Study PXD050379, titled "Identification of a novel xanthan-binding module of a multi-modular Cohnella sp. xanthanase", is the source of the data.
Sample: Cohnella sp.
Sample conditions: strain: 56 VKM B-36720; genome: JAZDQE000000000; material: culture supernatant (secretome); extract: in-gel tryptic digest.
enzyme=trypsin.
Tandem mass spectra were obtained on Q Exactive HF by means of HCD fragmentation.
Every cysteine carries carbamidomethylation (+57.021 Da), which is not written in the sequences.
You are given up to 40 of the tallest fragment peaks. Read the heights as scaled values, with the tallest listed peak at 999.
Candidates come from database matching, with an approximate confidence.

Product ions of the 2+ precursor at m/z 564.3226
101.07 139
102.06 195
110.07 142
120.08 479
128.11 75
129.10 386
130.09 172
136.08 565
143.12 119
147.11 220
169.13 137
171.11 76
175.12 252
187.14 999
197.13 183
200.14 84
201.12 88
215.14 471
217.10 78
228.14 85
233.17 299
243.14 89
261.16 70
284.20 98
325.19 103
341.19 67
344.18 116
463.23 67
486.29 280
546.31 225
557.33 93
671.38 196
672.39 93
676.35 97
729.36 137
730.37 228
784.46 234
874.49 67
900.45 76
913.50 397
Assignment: TLELNAPIEK
Conf.: near certain, 99%
Modified residues: none
Calculated monoisotopic mass: 1126.6234 Da
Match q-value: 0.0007
From protein: SRPBCC domain-containing protein (KB449_04065, A0ABT6TB99)
Precursor neutral mass: 1126.631 Da
Peak labels: imm(E) at 102.06, y1-H2O at 129.10, y1-NH3 at 130.09, y1 at 147.11, a2 at 187.14, b2-H2O at 197.13, int(LN-CO) at 200.14, b2 at 215.14, int(LN) at 228.14, int(LE) at 243.14, b3 at 344.18, y4 at 486.29, y5 at 557.33, y6 at 671.38, y7 at 784.46, y8 at 913.50